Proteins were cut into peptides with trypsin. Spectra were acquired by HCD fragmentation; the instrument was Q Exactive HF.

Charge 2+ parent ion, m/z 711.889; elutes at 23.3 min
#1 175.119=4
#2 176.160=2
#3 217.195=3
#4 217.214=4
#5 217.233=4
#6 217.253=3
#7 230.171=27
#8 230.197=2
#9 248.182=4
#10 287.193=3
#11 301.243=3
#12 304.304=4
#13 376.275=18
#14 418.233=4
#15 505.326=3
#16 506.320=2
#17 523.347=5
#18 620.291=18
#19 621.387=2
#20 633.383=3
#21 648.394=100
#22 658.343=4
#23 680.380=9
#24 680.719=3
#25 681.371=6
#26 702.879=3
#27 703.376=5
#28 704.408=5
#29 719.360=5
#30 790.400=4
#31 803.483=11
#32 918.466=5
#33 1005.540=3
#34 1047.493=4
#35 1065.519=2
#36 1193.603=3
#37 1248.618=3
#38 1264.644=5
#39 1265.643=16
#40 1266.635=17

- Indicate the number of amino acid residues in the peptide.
  Length: 9 residues.

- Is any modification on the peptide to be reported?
  Yes, this peptide has a TMT 6/10/11-plex tag on the N-terminus and a TMT 6/10/11-plex tag on K9.

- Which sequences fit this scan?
  (tmt)-GMSDVAQEK(tmt)
Conf.: 0.99

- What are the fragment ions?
  tag ion at 230.171; b1 at 287.193; y1 at 376.275; b2 at 418.233; y2 at 505.326; b4 at 620.291; y3 at 633.383; precursor-H2O^2+ at 702.879; precursor-NH3^2+ at 703.376; y4 at 704.408; b5 at 719.360; b6 at 790.400; y5 at 803.483; b7 at 918.466; y7 at 1005.540; b8 at 1047.493

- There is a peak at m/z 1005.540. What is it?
  At m/z 1005.540 the ion is y7, which denotes the last 7 residues (SDVAQEK), charge 1+.